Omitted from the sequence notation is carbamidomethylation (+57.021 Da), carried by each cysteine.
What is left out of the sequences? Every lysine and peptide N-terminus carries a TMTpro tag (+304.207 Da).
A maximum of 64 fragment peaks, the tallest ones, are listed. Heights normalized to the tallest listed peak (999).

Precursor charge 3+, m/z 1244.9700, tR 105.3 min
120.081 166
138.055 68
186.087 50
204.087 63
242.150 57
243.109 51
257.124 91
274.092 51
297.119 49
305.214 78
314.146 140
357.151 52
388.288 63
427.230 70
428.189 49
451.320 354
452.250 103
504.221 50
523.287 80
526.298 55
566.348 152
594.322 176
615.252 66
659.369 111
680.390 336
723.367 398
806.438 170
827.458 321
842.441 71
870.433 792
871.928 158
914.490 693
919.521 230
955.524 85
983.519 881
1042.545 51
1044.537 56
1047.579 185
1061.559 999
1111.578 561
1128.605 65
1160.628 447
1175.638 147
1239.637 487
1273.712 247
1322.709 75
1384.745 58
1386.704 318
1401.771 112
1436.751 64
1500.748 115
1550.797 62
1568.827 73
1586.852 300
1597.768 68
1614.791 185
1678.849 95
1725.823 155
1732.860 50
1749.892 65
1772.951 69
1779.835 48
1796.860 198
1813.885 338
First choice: M[Oxidation]AAEFIQQFNNQAFSVGQQLVFSFNDK 99%
PTMs: oxidation on M1; Error: -0.6 ppm; Matched intensity: 93%; Bonds covered: 23 of 26; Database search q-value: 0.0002; Order taken from the database: Q12-A13, S15-V16, G17-Q18
Peak assignments: 120.081 -> F immonium, 186.087 -> internal-GQ, 242.150 -> internal-IQ, 243.109 -> internal-NQ, 257.124 -> internal-QQ, 305.214 -> tag ion, 314.146 -> internal-NQA, 357.151 -> internal-NNQ, 427.230 -> internal-GQQL, 428.189 -> internal-NNQA, 451.320 -> y1, 452.250 -> b1, 504.221 -> internal-QFNN, 523.287 -> b2, 566.348 -> y2, 594.322 -> b3, 659.369 -> b4-CH4SO, 680.390 -> y3, 723.367 -> b4, 806.438 -> b5-CH4SO, 827.458 -> y4, 842.441 -> a5, 870.433 -> b5, 914.490 -> y5, 919.521 -> b6-CH4SO, 955.524 -> a6, 983.519 -> b6, 1044.537 -> y6-NH3, 1047.579 -> b7-CH4SO, 1061.559 -> y6, 1111.578 -> b7, 1160.628 -> y7, 1175.638 -> b8-CH4SO, 1239.637 -> b8, 1273.712 -> y8, 1322.709 -> b9-CH4SO, 1384.745 -> y9-NH3, 1386.704 -> b9, 1401.771 -> y9, 1436.751 -> b10-CH4SO, 1500.748 -> b10, 1550.797 -> b11-CH4SO, 1568.827 -> y11-H2O, 1586.852 -> y11, 1597.768 -> b11-NH3, 1614.791 -> b11, 1678.849 -> b12-CH4SO, 1725.823 -> b12-NH3, 1749.892 -> b13-CH4SO, 1772.951 -> y13, 1796.860 -> b13-NH3, 1813.885 -> b13

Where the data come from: Sample: Rattus norvegicus. Sample details: material: hippocampus; time: aged (70 weeks old at start); tmt mix: ethanol gavage and water gavage rats; fraction: 20. The protein sample was treated with trypsin for digestion. Instrument: Q Exactive HF.